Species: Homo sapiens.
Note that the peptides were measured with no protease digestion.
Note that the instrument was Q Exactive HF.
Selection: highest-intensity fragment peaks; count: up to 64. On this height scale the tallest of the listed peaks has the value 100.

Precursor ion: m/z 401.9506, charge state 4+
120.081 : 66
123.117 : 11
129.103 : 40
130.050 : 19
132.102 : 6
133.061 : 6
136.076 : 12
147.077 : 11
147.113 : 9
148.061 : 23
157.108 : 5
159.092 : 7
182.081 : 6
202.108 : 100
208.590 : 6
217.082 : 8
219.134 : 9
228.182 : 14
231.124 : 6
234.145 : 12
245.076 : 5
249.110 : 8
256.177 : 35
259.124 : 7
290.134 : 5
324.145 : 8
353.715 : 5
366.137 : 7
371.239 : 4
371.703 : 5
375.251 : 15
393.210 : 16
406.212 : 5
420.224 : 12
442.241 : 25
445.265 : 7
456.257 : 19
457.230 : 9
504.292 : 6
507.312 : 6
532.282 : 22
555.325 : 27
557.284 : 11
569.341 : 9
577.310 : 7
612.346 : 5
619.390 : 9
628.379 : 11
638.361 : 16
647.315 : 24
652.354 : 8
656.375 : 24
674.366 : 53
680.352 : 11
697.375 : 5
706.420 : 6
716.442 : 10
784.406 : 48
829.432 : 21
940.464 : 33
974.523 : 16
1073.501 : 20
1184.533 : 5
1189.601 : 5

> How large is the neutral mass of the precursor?
First m/z − 1.00728, then × 4: 1603.773 Da.

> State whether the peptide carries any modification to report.
No reportable modification.

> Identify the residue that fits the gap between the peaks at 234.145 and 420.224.
Gap: 186.079 | Match: tryptophan (W) | Residue mass: 186.079

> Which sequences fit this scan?
1) RVFEDESGKHWSK (confidence 99%)

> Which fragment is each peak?
147.113	y1
234.145	y2
420.224	y3
557.284	y4
371.703	y6^2
829.432	y7
1073.501	y9
256.177	b2
647.315	b5
129.103	y1-18
406.212	y7-18^2
940.464	y8-18
1184.533	y10-18
120.081	b2-17^2
228.182	a2
375.251	a3
159.092	immonium W

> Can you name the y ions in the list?
y1, y2, y3, y4, y6, y7 and y9.

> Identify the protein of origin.
D-aminoacyl-tRNA deacylase 1 (DTD1, Q8TEA8), residues 53 to 65.

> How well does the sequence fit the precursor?
A theoretical m/z of 401.9509 puts the error at -0.6 ppm.

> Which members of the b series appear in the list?
b2 and b5.